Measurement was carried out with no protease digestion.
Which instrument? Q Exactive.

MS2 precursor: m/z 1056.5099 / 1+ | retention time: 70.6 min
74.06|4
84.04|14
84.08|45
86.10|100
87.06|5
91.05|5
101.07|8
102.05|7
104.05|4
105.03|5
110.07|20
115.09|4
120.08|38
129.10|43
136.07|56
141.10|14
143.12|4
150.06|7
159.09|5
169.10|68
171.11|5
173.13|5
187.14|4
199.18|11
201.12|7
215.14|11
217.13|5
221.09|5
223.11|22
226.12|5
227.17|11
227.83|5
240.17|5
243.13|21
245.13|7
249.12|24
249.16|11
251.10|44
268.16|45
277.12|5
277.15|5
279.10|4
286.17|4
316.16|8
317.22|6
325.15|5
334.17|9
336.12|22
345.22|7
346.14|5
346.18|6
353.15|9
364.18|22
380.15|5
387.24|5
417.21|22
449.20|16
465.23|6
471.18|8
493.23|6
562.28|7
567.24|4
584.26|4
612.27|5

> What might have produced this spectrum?
SYIEFPAVM 95%

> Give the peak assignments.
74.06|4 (n/a)
84.04|14 (immonium E-H2O)
84.08|45 (n/a)
86.10|100 (immonium L/I)
87.06|5 (n/a)
91.05|5 (n/a)
101.07|8 (n/a)
102.05|7 (immonium E)
104.05|4 (immonium M)
105.03|5 (n/a)
110.07|20 (n/a)
115.09|4 (n/a)
120.08|38 (immonium F)
129.10|43 (n/a)
136.07|56 (immonium Y)
141.10|14 (n/a)
143.12|4 (n/a)
150.06|7 (y1)
159.09|5 (n/a)
169.10|68 (n/a)
171.11|5 (n/a)
173.13|5 (n/a)
187.14|4 (n/a)
199.18|11 (n/a)
201.12|7 (n/a)
215.14|11 (n/a)
217.13|5 (n/a)
221.09|5 (n/a)
223.11|22 (a2)
226.12|5 (n/a)
227.17|11 (n/a)
227.83|5 (n/a)
240.17|5 (n/a)
243.13|21 (n/a)
245.13|7 (n/a)
249.12|24 (y2)
249.16|11 (n/a)
251.10|44 (b2)
268.16|45 (int(PAV))
277.12|5 (n/a)
277.15|5 (n/a)
279.10|4 (n/a)
286.17|4 (n/a)
316.16|8 (int(FPA))
317.22|6 (n/a)
325.15|5 (n/a)
334.17|9 (n/a)
336.12|22 (n/a)
345.22|7 (n/a)
346.14|5 (n/a)
346.18|6 (n/a)
353.15|9 (n/a)
364.18|22 (b3)
380.15|5 (n/a)
387.24|5 (n/a)
417.21|22 (y4)
449.20|16 (n/a)
465.23|6 (a4)
471.18|8 (n/a)
493.23|6 (b4)
562.28|7 (n/a)
567.24|4 (n/a)
584.26|4 (n/a)
612.27|5 (n/a)

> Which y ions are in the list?
y1, y2 and y4.

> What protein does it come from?
Unconventional myosin-IXa (MYO9A, B2RTY4), residues 636 to 644.